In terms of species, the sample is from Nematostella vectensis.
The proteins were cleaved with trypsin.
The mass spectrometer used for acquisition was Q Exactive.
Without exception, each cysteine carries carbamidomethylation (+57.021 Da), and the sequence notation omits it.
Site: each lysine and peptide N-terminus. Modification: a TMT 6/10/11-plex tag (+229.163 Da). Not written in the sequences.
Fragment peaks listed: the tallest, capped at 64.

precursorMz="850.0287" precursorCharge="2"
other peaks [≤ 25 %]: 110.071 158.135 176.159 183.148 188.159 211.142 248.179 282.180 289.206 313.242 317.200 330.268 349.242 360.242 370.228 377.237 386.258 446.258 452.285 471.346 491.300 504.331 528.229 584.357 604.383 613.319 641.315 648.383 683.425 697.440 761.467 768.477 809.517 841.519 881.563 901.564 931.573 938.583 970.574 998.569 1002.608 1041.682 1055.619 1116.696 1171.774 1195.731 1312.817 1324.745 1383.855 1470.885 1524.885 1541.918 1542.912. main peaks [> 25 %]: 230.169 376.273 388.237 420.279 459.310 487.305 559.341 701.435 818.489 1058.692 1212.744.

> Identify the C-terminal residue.
Lysine, symbol K.

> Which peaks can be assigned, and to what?
ion	m/z
int. PL-CO	183.148
int. PL	211.142
cleaved tag	230.169
int. PLA	282.180
a1	289.206
b1	317.200
a2	360.242
b2-H2O	370.228
y1	376.273
b2	388.237
int. PLAIG	452.285
a3	459.310
b3	487.305
y2	504.331
b4	584.357
y4	648.383
b5	697.440
y5	761.467
b6	768.477
y6	818.489
precursor-NH3++	841.519
b7	881.563
y7	931.573
b8	938.583
y8	1002.608
y10	1212.744

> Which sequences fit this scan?
SAVPLAIGLSGQK [99%]

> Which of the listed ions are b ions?
b1, b2, b3, b4, b5, b6, b7 and b8.

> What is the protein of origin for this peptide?
RRM domain-containing protein (NEMVEDRAFT_v1g216000, A7SQW0), residues 171 to 183.

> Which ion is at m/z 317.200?
The ion b1 gives the peak at m/z 317.200; it corresponds to the first residue (S), charge 1+.

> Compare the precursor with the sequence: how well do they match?
m/z calculated: 850.0296. Resulting error: -1.0 ppm.